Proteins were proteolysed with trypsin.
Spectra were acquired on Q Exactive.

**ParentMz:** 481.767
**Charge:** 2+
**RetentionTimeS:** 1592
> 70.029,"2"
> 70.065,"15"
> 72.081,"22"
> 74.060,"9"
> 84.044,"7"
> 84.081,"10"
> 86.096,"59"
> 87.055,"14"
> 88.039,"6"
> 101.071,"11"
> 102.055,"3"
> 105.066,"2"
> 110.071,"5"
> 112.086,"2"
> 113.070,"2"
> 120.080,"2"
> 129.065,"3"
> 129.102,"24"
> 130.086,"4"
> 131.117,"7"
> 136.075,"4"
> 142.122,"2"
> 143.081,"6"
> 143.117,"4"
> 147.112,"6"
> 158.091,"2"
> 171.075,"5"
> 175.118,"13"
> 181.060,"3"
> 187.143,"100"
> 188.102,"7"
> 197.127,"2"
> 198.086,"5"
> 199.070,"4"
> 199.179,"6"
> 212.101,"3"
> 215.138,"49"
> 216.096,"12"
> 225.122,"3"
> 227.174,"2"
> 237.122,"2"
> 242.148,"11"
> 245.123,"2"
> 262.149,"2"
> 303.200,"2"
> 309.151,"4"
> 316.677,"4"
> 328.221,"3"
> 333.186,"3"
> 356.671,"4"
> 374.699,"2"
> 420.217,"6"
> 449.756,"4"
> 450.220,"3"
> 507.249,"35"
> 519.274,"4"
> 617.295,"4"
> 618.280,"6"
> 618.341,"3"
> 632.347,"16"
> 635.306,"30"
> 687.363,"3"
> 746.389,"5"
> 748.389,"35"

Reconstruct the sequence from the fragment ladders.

The precursor is at m/z 481.767, its charge is 2+, and its neutral mass is 961.519 Da.

The y ions, taken from the C-terminus, build up from water plus a proton (19.018):
y1 175.118: +156.100 = R
y2 262.149: +87.031 = S
y3 333.186: +71.037 = A
y4 420.217: +87.031 = S
y5 507.249: +87.032 = S
y6 635.306: +128.057 = Q
y7 748.389: +113.083 = L/I
From the last y ion to the intact peptide (MH+): 214.14 = possibly L/I + T (order not shown)

Series: b; read from: N-terminus; start: a proton (1.007):
b2 215.138: +214.131 = possibly L/I + T (order not shown)
b3 328.221: +113.083 = L/I

The steps fix {214.131}LQSSASR, where a mass stands for residues that they leave open. Any L could be I.

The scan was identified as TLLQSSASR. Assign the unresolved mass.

TL accounts for the 214.131 gap (calc. 214.132).
Whole peptide: calculated 961.519 Da, measured 961.519.

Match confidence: 99%
Matched peaks:
- 175.118: y1+
- 262.149: y2+
- 333.186: y3+
- 420.217: y4+
- 507.249: y5+
- 635.306: y6+
- 748.389: y7+
- 374.699: y7++
- 215.138: b2+
- 328.221: b3+
- 158.091: y1-NH3+
- 245.123: y2-NH3+
- 617.295: y6-H2O+
- 618.280: y6-NH3+
- 309.151: y6-H2O++
- 197.127: b2-H2O+
- 74.060: a1+
- 187.143: a2+
- 188.102: internal-QS-CO
- 198.086: internal-QS-H2O
- 199.179: internal-LL-CO
- 216.096: internal-QS
- 227.174: internal-LL
- 242.148: internal-LQ
- 84.044: Q-NH3 immonium
- 86.096: L/I immonium
- 101.071: Q immonium
- 112.086: R-NH3 immonium